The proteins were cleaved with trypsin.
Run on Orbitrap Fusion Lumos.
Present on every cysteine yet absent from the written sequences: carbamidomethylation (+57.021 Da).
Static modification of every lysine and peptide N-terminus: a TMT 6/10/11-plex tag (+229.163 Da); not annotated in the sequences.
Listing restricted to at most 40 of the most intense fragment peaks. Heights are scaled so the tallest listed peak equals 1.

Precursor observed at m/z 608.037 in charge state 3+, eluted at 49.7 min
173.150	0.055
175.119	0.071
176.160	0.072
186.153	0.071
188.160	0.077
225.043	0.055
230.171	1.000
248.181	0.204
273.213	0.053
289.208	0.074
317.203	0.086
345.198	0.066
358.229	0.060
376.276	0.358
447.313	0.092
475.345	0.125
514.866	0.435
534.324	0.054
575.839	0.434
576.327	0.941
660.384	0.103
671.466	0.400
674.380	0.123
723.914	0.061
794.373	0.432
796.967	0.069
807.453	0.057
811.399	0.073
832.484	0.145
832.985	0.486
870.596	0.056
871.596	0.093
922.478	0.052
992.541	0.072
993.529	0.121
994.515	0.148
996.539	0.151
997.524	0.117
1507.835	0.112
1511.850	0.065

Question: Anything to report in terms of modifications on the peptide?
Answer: The answer is no.

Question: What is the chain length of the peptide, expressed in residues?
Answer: 11 residues.

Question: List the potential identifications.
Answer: SSTSSDKPVVK
Assignment confidence: confident, 99%

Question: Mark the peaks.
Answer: 230.171 = whole tag, 289.208 = a1, 317.203 = b1, 376.276 = y1, 475.345 = y2, 514.866 = y5^2, 671.466 = y4, 674.380 = b9^2, 723.914 = b10^2, 794.373 = b6

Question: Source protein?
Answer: Hepatic and glial cell adhesion molecule (Hepacam, Q640R3), residues 58 to 68.

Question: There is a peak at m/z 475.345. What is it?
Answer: m/z 475.345 is assigned as y2, that is, the last 2 residues (VK), charge 1+.

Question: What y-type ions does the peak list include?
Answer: y1, y2, y4 and y5.

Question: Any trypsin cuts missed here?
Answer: There are none.